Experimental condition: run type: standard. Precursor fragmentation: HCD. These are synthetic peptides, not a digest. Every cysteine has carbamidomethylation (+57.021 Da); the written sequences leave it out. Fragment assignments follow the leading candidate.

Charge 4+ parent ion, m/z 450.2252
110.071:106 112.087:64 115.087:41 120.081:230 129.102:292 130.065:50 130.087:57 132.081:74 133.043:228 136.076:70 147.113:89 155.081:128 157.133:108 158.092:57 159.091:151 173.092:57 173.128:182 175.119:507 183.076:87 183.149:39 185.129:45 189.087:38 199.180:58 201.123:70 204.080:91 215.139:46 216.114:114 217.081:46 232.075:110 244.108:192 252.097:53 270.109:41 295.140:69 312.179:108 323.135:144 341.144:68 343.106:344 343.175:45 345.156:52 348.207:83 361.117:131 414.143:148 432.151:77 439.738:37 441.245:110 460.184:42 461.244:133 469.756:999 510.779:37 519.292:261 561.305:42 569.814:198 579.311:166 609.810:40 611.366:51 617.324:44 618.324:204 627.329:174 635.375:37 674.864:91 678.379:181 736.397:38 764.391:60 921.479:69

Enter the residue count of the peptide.
Its length is 15 residues.

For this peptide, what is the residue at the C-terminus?
It is arginine (R).

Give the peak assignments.
175.119,y1 +R
312.179,y2 +H
348.207,y5++ +VQR
441.245,y6++ +W
469.756,y7++ +G
519.292,y8++ +V
569.814,y9++ +T
627.329,y10++ +D
361.117,b3 +EAC
432.151,b4 +A
158.092,y1-NH3
579.311,y4-NH3
678.379,y5-NH3
921.479,y7-NH3
461.244,y7-NH3++
510.779,y8-NH3++
561.305,y9-NH3++
618.324,y10-H2O++
674.864,y11-H2O++
183.076,b2-H2O
343.106,b3-H2O
414.143,b4-H2O
173.092,a2
157.133,internal-AL-CO
173.128,internal-TV-CO
185.129,internal-AL
189.087,internal-DT-CO
201.123,internal-TV
204.080,internal-AC-CO
216.114,internal-GW-CO
217.081,internal-DT
232.075,internal-AC
244.108,internal-GW
343.175,internal-VGW
345.156,internal-CAL
460.184,internal-CALD
110.071,immonium H
112.087,immonium R-NH3
133.043,immonium C(cam)
159.091,immonium W

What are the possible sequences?
EACALDTVGWVQRHR
Certainty: very high